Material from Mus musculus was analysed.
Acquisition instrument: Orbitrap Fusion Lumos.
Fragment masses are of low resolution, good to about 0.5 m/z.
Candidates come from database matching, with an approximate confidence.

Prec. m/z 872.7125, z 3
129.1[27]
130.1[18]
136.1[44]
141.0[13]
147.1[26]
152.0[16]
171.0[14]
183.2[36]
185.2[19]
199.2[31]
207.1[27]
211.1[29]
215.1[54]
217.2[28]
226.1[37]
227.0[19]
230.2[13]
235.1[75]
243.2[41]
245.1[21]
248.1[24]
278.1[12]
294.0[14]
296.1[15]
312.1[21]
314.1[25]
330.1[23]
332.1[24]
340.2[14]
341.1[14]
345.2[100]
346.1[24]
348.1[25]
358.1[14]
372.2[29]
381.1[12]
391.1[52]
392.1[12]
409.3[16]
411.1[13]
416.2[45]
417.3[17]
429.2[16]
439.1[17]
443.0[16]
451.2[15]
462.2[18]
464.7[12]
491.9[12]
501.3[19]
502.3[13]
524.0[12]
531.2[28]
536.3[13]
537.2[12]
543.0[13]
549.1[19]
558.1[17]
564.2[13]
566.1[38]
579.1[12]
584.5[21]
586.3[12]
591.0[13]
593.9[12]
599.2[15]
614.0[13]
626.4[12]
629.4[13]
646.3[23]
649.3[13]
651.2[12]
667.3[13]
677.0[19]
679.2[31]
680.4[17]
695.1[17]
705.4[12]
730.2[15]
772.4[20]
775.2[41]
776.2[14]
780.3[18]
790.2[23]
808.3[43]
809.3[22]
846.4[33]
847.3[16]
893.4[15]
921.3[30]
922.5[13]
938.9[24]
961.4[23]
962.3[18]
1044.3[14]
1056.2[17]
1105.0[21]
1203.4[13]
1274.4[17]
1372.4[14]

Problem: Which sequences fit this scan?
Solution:
- IEDSEPHIPLIDDT(+79.97)DAEDDAPTK	95%

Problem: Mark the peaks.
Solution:
y1: 147.1
a2: 215.1
b2: 243.2
y2: 248.1
a3: 330.1
b3-H2O: 340.2
y3: 345.2
b3: 358.1
y4: 416.2
y4 isotope: 417.3
y5: 531.2
b10++: 566.1
y11++: 629.4
y6: 646.3
y7: 775.2
y7 isotope: 776.2
b7: 808.3
b7 isotope: 809.3
y8: 846.4
y8 isotope: 847.3
b8 or b16++: 921.3
y9: 961.4
y9 isotope: 962.3
y10-H3PO4: 1044.3
y12-H3PO4: 1274.4
y12: 1372.4

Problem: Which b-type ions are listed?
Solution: b2, b3, b7 and b10.

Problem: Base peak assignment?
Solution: m/z: 345.2 | Ion: y3 | Description: the last 3 residues (PTK), charge 1+

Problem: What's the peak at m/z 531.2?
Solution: The signal at m/z 531.2 corresponds to y5, namely the last 5 residues (DAPTK), charge 1+.